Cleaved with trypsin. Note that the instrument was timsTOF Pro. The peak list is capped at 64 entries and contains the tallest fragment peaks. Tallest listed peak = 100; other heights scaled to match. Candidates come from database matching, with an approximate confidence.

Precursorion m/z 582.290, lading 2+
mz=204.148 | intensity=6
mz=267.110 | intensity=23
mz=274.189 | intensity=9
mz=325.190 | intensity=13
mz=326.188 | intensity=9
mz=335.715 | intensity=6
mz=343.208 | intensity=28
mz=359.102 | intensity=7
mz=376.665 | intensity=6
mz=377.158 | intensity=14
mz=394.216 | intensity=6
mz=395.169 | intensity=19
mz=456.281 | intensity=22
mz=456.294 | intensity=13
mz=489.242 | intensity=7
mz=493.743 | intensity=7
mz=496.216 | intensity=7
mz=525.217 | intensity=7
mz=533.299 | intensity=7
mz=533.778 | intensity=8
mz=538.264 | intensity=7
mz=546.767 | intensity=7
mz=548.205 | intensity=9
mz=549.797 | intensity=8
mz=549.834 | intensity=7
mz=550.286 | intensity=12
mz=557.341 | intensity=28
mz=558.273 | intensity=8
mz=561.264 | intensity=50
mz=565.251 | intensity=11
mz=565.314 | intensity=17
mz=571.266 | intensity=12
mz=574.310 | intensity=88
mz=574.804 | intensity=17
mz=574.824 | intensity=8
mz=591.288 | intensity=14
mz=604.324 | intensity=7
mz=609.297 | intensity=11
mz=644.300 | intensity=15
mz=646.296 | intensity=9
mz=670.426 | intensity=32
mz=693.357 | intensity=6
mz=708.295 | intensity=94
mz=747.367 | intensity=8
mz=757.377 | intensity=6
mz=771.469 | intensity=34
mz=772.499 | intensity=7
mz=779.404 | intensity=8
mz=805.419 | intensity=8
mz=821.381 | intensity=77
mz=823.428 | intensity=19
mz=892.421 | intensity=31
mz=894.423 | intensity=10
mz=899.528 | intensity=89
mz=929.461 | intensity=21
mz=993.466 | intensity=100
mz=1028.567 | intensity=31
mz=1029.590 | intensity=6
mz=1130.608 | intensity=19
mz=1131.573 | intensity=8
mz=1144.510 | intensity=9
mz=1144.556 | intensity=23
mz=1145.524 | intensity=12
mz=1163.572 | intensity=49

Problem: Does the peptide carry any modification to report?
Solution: Yes, it carries oxidation on M6.

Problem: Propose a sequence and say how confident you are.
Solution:
1. AVTAIM(ox)GDDVR 99%

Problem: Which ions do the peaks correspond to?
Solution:
| m/z | ion |
|---|---|
| 993.47 | y9 |
| 708.30 | y6 |
| 821.38 | y7 |
| 561.26 | y5 |
| 1163.57 | precursor |
| 892.42 | y8 |
| 456.28 | b5 |
| 644.30 | y6-CH4SO |
| 325.19 | b4-H2O |
| 274.19 | y2 |
| 538.26 | y10-NH3++ |
| 546.77 | y10++ |

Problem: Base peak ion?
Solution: The peak at m/z 993.466 belongs to y9, i.e. the last 9 residues (TAIMGDDVR), charge 1+.